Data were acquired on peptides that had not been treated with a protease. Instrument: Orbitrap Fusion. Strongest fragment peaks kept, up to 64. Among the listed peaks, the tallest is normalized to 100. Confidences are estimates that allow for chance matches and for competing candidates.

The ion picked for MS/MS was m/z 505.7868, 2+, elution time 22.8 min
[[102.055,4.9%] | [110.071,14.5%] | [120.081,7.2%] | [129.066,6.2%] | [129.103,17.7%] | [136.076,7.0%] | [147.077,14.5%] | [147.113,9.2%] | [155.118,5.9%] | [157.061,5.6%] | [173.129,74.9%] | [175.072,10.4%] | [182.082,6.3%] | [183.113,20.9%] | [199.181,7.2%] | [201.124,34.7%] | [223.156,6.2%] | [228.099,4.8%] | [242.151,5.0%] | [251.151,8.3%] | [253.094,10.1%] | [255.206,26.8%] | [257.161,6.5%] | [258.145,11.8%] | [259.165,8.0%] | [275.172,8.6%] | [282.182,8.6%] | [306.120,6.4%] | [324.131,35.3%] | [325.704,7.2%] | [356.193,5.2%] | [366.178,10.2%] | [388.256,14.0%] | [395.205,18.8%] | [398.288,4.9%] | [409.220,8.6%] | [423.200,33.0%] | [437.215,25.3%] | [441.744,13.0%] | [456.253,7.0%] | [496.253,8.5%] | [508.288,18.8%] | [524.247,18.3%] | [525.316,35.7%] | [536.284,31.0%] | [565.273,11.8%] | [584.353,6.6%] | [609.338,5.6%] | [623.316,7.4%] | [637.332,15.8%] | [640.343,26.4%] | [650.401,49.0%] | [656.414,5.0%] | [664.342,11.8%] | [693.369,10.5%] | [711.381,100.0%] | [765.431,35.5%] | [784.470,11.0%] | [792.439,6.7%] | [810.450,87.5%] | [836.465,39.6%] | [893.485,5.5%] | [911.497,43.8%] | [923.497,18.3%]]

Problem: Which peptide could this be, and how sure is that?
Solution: VTVADHIQK (prob. 99%)

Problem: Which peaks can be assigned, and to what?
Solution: y6 711.38; y7 810.45; a2 173.13; y8 911.50; y4 525.32; ADH internal 324.13; b2 201.12; VADH internal 423.20; y5 640.34; ADHI internal 437.22; b2-H2O 183.11; y4-NH3 508.29; y1-H2O 129.10; imm H 110.07; y3 388.26; y2-NH3 258.15; y6-H2O 693.37; DHI internal 366.18; DH internal 253.09; y1 147.11; b3-H2O 282.18; y2 275.17; HI internal 251.15; b6 623.32; y8++ 456.25; y7-H2O 792.44; y2-H2O 257.16; HI-CO internal 223.16; y8-H2O 893.49; y6++ 356.19; IQ internal 242.15